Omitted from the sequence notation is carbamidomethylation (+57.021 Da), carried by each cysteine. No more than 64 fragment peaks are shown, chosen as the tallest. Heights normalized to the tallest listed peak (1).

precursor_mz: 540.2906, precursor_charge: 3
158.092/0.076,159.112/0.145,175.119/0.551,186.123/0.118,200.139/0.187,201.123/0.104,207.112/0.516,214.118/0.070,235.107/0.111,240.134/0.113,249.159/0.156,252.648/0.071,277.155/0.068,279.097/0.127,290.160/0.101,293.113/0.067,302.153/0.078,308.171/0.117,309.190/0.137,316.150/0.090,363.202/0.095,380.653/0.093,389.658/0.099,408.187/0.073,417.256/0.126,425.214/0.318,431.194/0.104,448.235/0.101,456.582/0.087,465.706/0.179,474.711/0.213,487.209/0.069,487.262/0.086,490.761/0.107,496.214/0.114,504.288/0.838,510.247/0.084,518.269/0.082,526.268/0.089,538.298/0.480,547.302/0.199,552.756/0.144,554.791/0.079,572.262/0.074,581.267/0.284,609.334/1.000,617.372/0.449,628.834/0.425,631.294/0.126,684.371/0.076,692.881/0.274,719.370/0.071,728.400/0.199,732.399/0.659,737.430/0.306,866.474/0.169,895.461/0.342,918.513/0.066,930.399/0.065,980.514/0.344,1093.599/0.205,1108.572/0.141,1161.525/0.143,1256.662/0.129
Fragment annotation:
- y1 +R, 175.119
- y3 +SY, 425.214
- y4 +I, 538.298
- y5 +A, 609.334
- y6 +K, 737.430
- y7 +E, 866.474
- y8 +N, 980.514
- y8 2+, 490.761
- y9 +L, 1093.599
- y9 2+, 547.302
- y10 +Y, 1256.662
- y10 2+, 628.834
- y11 2+ +K, 692.881
- y12 2+ +A, 728.400
- b2 +YA, 235.107
- b3 +K, 363.202
- b4 +Y, 526.268
- y1-NH3, 158.092
- y3-NH3, 408.187
- y11-NH3 2+, 684.371
- a2, 207.112
- internal AK, 200.139
- internal IS, 201.123
- internal YL-CO, 249.159
- internal YL, 277.155
Suggested sequence: YAKYLNEKAISYR (secure)
Mods: none
Molecular formula: C75H115N19O21
Error: -0.9 ppm
Share of listed intensity explained: 50%
Protein match: Clathrin assembly protein AP180 (AP180, Q9U6M6)
Position in protein: 147-159
Precursor neutral mass: 1617.850 Da

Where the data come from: Species listed for the study: Homo sapiens and Doryteuthis pealeii. Peptides were produced with trypsin as the protease. Setup: Orbitrap Exploris 480, HCD.